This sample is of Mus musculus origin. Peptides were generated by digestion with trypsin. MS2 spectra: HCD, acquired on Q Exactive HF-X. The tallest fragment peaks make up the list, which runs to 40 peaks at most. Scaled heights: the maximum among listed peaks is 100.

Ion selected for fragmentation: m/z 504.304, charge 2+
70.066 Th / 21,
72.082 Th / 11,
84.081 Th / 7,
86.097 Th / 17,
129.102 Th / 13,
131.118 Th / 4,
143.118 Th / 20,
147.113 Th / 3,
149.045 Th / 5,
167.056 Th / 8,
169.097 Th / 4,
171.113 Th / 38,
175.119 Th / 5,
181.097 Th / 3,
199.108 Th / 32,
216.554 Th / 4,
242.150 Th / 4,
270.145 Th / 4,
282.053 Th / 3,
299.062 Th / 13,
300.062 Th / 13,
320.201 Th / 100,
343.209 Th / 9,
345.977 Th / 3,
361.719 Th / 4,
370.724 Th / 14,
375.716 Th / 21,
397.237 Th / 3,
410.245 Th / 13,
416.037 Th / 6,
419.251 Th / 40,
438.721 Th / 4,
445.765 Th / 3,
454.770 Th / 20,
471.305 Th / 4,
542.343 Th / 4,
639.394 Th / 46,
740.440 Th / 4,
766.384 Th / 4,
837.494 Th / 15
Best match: VAPTPAKPAR, 99%
Monoisotopic mass: 1006.5924 Da; Intensity explained: 77%; Cleavages seen: 8 of 9; Protein match: Treacle protein (Tcof1, O08784); Location: 245-254; Peptide ends: one end was not made by the enzyme; Order taken from the database: P8-A9
Ions assigned:
  320.201 y(6)++
  639.394 y(6)
  419.251 y(8)++
  171.113 b(2)
  199.108 internal PT
  70.066 immonium P
  143.118 a(2)
  454.770 y(9)++
  837.494 y(8)
  370.724 y(7)++
  410.245 y(8)-H2O++
  72.082 immonium V
  343.209 y(3)
  84.081 immonium K-NH3
  175.119 y(1)
  740.440 y(7)
  471.305 y(4)
  169.097 internal AP
  361.719 y(7)-H2O++
  542.343 y(5)
  270.145 internal APT
  181.097 internal PT-H2O
  445.765 y(9)-H2O++